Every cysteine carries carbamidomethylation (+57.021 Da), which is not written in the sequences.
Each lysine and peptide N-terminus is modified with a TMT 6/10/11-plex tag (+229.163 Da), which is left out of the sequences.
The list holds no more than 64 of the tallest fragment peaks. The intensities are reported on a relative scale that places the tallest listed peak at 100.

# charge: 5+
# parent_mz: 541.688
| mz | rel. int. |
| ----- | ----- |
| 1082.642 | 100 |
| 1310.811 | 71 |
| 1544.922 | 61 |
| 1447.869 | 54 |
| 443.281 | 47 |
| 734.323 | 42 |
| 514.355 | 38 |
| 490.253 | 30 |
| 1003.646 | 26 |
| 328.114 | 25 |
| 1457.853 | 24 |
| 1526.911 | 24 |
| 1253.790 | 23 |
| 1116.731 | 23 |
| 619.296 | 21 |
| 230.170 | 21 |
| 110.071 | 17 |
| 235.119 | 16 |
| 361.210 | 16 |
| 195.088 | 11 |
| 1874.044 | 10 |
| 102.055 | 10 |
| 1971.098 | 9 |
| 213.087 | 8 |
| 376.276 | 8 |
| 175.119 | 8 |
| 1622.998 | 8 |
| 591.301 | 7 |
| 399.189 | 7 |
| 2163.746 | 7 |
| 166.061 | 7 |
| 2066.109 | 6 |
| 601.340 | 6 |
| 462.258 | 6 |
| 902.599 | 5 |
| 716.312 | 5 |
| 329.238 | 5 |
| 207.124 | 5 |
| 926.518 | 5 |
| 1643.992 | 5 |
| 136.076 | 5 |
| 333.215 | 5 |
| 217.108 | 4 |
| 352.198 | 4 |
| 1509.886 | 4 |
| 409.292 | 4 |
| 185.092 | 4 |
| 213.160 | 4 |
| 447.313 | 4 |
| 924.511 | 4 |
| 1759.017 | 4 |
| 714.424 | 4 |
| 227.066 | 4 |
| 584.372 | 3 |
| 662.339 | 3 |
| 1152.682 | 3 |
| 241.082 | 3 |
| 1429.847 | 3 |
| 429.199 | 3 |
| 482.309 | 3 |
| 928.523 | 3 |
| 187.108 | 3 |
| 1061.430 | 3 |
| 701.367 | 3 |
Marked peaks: [(175.12, "y1 +R"), (902.60, "y6"), (1003.65, "y7 +T"), (1116.73, "y8 +I"), (1253.79, "y9 +H"), (1310.81, "y10 +G"), (1447.87, "y11 +H"), (1544.92, "y12 +P"), (1643.99, "y13 +V"), (1759.02, "y14 +D"), (1874.04, "y15 +D"), (1971.10, "y16 +P"), (361.21, "b1 +M"), (490.25, "b2 +E"), (619.30, "b3 +E"), (734.32, "b4 +D"), (1061.43, "b7 +PDD"), (1429.85, "y11-H2O"), (1526.91, "y12-H2O"), (928.52, "y15-H2O²⁺"), (716.31, "b4-H2O"), (333.22, "a1"), (462.26, "a2"), (591.30, "a3"), (185.09, "internal DP-CO"), (195.09, "internal HG"), (207.12, "internal PH-CO"), (213.09, "internal DP"), (235.12, "internal PH"), (328.11, "internal DPD"), (352.20, "internal HIT"), (429.20, "internal PHGH"), (102.06, "Imm-E"), (110.07, "Imm-H"), (230.17, "cleaved tag")]
Best hit: MEEDPDDVPHGHITSLAVKR, probability 99%
PTMs: only the fixed ones
Theoretical neutral mass: 2703.4056 Da
Share of listed intensity explained: 64%
Cleavages seen: 15 of 19
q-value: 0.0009
Protein's organism: Homo sapiens
Observed mass: 2703.404 Da
Order not fixed by the main ion series: S15-K19

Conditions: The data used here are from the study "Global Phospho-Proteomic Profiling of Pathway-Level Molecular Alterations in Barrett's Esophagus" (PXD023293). Organism of origin: Homo sapiens. Experimental condition: material: esophageal biopsy; multiplexed: Barrett's esophagus, paired adjacent normal and non-Barrett's control biopsies. The proteins had been digested by trypsin. Recorded on Q Exactive HF-X. Charge deconvolution was applied to those fragments whose charge was readable.